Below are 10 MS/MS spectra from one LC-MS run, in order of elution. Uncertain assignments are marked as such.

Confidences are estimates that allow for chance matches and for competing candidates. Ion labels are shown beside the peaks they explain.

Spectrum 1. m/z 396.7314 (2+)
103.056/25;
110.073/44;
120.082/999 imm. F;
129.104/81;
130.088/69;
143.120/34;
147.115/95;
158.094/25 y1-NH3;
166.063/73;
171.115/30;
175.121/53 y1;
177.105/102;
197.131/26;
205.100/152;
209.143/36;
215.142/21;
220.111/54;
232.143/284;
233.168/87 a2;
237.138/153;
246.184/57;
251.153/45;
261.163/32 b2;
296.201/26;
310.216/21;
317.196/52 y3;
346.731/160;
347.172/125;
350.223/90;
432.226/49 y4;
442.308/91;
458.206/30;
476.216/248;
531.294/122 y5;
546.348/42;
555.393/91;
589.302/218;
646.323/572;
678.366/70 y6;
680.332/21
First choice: IFVDAAR with an M+1 precursor
ID confidence: probable
Explained intensity: 32%; Bond coverage: 5 of 6; Neutral mass: 791.448 Da (M+1 peak)

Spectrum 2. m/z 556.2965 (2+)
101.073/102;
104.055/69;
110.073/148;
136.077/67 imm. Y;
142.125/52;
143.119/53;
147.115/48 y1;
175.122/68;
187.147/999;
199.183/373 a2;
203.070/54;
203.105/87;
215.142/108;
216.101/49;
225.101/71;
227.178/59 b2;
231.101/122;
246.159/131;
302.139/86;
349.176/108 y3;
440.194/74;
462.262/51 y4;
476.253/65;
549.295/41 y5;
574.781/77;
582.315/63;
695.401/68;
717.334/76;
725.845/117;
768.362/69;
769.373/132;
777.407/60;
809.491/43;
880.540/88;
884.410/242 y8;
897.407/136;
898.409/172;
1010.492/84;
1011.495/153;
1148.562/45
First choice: LIDGYSLSDK with an M+1 precursor
ID confidence: probable
Explained intensity: 21%; Bond coverage: 5 of 9; Organism: Leuconostoc gelidum; Neutral mass: 1110.578 Da (M+1 peak)

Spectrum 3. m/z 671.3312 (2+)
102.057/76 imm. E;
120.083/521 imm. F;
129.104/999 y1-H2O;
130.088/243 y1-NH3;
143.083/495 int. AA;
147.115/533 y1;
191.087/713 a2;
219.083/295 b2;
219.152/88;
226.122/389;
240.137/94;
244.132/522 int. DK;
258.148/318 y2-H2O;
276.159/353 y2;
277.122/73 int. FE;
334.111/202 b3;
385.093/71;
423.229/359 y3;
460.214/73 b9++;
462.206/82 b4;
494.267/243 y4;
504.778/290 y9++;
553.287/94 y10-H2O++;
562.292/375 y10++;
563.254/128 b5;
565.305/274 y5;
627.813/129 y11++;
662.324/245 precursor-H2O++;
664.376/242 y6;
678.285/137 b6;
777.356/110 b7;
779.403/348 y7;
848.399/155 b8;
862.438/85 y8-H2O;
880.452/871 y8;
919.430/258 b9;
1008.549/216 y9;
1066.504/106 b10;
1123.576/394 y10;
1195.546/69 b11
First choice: SMDKTDVAAFEK
ID confidence: confident
Explained intensity: 94%; Bond coverage: 11 of 11; Neutral mass: 1340.648 Da

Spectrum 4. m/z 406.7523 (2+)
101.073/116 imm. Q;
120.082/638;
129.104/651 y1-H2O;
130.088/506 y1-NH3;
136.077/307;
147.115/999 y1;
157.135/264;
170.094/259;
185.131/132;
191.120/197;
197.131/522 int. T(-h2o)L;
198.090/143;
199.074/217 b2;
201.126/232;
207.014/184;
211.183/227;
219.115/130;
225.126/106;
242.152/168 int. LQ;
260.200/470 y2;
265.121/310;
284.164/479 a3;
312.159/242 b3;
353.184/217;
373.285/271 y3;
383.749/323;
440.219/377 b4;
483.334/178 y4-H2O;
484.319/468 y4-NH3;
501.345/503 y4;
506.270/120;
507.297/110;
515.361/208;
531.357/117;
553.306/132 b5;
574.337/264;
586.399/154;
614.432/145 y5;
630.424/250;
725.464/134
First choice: DT(-h2o)LQILK
ID confidence: possible
Other candidates: D(-h2o)TLQILK [unlikely]
Neutral mass: 811.490 Da

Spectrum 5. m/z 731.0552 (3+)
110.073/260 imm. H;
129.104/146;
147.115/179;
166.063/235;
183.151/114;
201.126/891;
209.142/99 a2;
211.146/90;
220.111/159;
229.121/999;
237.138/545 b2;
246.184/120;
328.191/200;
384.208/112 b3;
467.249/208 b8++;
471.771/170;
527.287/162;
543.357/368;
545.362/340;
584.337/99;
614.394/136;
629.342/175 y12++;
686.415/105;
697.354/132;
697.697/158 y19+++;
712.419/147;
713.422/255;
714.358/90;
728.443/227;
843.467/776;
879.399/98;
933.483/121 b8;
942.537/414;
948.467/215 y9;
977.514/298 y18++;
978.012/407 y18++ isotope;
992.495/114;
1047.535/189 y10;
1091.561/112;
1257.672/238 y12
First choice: VHFQNLGHPLVGDNLYGGPR with an M+1 precursor
ID confidence: possible
Other candidates: VHFQNIGHPLVGDNLYGGPR with an M+1 precursor [unlikely]
Neutral mass: 2190.144 Da (M+1 peak)

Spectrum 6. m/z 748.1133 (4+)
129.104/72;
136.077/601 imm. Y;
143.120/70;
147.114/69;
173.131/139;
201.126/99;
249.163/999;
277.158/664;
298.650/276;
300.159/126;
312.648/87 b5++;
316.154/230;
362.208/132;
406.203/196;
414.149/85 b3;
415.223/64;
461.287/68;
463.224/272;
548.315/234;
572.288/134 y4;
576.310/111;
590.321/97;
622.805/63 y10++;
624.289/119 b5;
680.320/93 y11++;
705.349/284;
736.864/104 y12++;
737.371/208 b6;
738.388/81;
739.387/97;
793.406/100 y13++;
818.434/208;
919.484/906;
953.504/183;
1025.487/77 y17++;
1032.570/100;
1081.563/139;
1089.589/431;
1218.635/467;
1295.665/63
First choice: HEM(ox)PIITTGDYELLDSKDDQVYAYR with an M+1 precursor
ID confidence: probable
Explained intensity: 20%; Bond coverage: 9 of 24; Organism: Leuconostoc gelidum; Neutral mass: 2988.424 Da (M+1 peak)

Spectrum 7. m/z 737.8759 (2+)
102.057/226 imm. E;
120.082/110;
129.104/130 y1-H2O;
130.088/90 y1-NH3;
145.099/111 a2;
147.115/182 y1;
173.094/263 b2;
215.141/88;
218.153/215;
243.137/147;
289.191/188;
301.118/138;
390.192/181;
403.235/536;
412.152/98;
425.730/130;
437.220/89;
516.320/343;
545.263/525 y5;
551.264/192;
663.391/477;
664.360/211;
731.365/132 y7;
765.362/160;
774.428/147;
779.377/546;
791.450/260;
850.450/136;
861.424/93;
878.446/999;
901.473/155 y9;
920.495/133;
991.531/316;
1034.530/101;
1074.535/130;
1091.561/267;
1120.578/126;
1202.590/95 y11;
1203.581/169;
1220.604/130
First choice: TAVDWGISVPGDEK with an M+1 precursor
ID confidence: probable
Explained intensity: 22%; Bond coverage: 6 of 13; Neutral mass: 1473.737 Da (M+1 peak)

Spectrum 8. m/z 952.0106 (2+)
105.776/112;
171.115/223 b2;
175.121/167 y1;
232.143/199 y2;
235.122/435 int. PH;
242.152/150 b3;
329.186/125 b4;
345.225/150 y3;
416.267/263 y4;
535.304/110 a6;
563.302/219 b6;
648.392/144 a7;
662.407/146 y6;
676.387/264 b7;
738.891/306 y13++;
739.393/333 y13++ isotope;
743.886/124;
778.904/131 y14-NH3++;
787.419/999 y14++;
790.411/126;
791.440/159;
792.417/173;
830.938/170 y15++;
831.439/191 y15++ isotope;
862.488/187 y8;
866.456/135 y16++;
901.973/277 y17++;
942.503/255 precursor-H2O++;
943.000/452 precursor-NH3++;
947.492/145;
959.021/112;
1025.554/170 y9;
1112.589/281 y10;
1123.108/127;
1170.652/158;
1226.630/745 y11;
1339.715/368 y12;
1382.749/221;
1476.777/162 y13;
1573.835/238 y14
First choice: VAASPHLNSYAEFVALGR with an M+1 precursor
ID confidence: confident
Explained intensity: 85%; Bond coverage: 15 of 17; Neutral mass: 1902.007 Da (M+1 peak)

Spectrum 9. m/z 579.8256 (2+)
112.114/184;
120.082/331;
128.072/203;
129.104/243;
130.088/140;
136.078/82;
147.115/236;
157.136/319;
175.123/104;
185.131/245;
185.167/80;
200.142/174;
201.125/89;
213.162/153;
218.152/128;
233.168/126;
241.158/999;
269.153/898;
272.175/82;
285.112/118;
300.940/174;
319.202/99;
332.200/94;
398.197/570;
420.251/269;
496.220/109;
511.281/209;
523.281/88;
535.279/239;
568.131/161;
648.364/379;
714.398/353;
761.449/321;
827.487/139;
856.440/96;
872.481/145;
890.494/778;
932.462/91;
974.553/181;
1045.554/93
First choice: none found
Neutral mass: 1157.637 Da

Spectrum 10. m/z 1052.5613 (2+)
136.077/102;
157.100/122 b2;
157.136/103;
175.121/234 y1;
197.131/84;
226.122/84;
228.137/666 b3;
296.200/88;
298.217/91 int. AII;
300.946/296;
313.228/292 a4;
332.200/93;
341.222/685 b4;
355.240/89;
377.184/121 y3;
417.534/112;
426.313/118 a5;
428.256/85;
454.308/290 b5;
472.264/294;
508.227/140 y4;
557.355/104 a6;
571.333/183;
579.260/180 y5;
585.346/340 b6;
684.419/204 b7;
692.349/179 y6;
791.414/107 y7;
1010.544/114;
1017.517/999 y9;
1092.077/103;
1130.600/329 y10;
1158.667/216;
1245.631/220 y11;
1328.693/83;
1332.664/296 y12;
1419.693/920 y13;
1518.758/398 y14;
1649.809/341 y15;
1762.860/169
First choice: GVAIIMVSSDLPEVLAMSDR with an M+1 precursor
ID confidence: confident
Explained intensity: 76%; Bond coverage: 16 of 19; Neutral mass: 2103.108 Da (M+1 peak)

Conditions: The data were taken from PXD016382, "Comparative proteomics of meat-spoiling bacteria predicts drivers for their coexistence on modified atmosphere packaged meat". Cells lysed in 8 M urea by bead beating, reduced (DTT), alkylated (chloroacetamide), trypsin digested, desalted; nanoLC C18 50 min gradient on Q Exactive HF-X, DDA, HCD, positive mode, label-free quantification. Sample conditions: material: bacterial cells; medium: meat simulation medium; time: exponential growth phase. The enzyme used for digestion was trypsin. Instrument and fragmentation method: Q Exactive HF-X, HCD.